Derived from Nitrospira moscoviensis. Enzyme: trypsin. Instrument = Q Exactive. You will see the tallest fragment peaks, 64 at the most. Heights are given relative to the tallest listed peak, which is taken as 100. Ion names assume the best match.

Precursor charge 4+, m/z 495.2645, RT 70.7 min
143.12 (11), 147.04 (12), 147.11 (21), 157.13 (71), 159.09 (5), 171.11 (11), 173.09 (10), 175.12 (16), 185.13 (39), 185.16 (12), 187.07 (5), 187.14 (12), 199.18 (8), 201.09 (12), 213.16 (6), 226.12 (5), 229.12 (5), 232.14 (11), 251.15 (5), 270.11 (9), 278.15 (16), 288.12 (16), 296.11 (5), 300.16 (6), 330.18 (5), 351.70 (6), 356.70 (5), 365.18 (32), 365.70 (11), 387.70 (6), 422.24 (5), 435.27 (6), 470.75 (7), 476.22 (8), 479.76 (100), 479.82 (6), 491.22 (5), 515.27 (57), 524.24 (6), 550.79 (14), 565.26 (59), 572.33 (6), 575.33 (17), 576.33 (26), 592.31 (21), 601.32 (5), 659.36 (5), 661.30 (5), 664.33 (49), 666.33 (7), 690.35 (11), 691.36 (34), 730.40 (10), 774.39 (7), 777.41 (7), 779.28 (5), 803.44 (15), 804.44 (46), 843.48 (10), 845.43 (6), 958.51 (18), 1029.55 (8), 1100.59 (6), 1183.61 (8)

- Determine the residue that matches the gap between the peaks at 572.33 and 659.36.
  Peak-to-peak difference 87.03; matches serine (S), residue mass 87.03.

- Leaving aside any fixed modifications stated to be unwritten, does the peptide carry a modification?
  No, none to report.

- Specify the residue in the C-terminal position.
  K, that is, lysine.

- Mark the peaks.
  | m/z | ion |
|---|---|
| 147.11 | y1 +K |
| 278.15 | y2 +M |
| 365.18 | y3 +S |
| 565.26 | y5 +AE |
| 664.33 | y6 +V |
| 777.41 | y7 +I |
| 185.13 | b2 +AL |
| 435.27 | b4 +LH |
| 572.33 | b5 +H |
| 659.36 | b6 +S |
| 330.18 | b6^2 |
| 730.40 | b7 +A |
| 365.70 | b7^2 |
| 843.48 | b8 +L |
| 422.24 | b8^2 |
| 958.51 | b9 +D |
| 479.76 | b9^2 |
| 1029.55 | b10 +A |
| 515.27 | b10^2 |
| 1100.59 | b11 +A |
| 550.79 | b11^2 |
| 601.32 | b12^2 +T |
| 476.22 | y4-18 |
| 356.70 | b7-18^2 |
| 470.75 | b9-18^2 |
| 1183.61 | b12-18 |
| 592.31 | b12-18^2 |
| 157.13 | a2 |
| 143.12 | int. VA-28 |
| 171.11 | int. VA |
| 173.09 | int. AT |
| 185.16 | int. IV-28 |
| 187.07 | int. DA |
| 201.09 | int. AE |
| 213.16 | int. IV |
| 229.12 | int. LD |
| 251.15 | int. LH |
| 270.11 | int. AES-18 |
| 288.12 | int. AES |
| 300.16 | int. ALD |

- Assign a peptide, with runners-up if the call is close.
  ALLHHSALDAATIVAESMK
Confidence: 99%
Other candidates: none

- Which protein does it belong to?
  ATP-dependent protease subunit HslV (hslV, A0A0K2G6S8), residues 140 to 158.

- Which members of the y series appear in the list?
  y1, y2, y3, y5, y6 and y7.